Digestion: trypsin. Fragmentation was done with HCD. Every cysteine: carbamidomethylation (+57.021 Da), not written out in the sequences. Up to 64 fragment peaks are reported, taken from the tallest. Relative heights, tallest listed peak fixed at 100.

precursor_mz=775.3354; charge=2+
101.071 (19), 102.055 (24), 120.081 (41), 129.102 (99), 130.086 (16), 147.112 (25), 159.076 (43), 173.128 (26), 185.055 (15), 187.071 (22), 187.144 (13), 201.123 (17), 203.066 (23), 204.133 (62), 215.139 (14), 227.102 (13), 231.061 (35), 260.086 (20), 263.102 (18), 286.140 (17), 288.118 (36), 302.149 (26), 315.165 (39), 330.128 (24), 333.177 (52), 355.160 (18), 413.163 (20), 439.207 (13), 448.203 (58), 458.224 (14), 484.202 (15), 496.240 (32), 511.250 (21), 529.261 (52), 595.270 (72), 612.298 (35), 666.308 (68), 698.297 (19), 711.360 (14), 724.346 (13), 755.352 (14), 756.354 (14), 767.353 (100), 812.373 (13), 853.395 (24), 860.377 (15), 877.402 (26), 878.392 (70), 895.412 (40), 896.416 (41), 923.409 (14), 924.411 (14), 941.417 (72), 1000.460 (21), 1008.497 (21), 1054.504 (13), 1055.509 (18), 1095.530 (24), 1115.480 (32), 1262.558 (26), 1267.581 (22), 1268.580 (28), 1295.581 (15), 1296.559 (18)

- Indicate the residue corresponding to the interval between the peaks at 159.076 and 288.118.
  The residue mass of glutamate (E) is 129.043, which matches the gap of 129.042.

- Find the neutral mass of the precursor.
  Result 1548.656 Da; calc: (m/z − 1.00728) × 2.

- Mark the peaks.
  y1 at 147.112 | y3 at 333.177 | y4 at 496.240 | y6 at 724.346 | y7 at 853.395 | y8 at 1000.460 | y9 at 1115.480 | y10 at 1262.558 | b2 at 159.076 | b3 at 288.118 | y1-H2O at 129.102 | y1-NH3 at 130.086 | y3-H2O at 315.165 | imm(E) at 102.055 | imm(F) at 120.081

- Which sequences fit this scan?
  TGEFDFEEVYADK
Reliability: 99%
Also possible: none
Likely co-fragmented peptide: DDVKAPEGELGDSLQTAFDEGK (3+), giving y2 at 204.133 | b2 at 231.061 | b3 at 330.128 | y4 at 448.203 | b4 at 458.224 | b5 at 529.261 | y5 at 595.270 | y6 at 666.308 | b7 at 755.352 | y7 at 767.353 | b8 at 812.373 | y8 at 895.412 | b9 at 941.417 | y9 at 1008.497 | b10 at 1054.504 | y10 at 1095.530 | y12 at 1267.581